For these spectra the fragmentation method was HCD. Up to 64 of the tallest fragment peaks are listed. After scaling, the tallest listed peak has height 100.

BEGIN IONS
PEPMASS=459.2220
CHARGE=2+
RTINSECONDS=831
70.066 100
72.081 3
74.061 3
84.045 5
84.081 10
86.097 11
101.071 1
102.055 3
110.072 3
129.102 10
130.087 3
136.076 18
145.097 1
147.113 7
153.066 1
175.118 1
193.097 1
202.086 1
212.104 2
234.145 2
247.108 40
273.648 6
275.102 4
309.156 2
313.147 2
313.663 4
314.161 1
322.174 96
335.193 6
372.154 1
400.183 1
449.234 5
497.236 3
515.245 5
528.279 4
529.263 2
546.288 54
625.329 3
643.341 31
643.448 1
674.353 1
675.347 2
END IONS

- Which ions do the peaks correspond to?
  147.11 y1 +K | 234.15 y2 +S | 335.19 y3 +T | 449.23 y4 +N | 546.29 y5 +P | 273.65 y5 2+ | 643.34 y6 +P | 322.17 y6 2+ | 275.10 b2 +[-17.0265]-QY | 372.15 b3 +P | 129.10 y1-H2O | 130.09 y1-NH3 | 528.28 y5-H2O | 529.26 y5-NH3 | 625.33 y6-H2O | 313.66 y6-NH3 2+ | 84.05 a1 | 247.11 a2 | 212.10 int PN | 309.16 int PPN | 400.18 int PNTS | 497.24 int PPNTS | 70.07 P immonium | 74.06 T immonium | 84.08 K-NH3 immonium | 101.07 Q immonium | 136.08 Y immonium

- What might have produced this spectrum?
    [-17.0265]-QYPPNTSK [0.99]

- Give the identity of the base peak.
  Assignment for m/z 70.066: P immonium, i.e. the immonium ion of proline.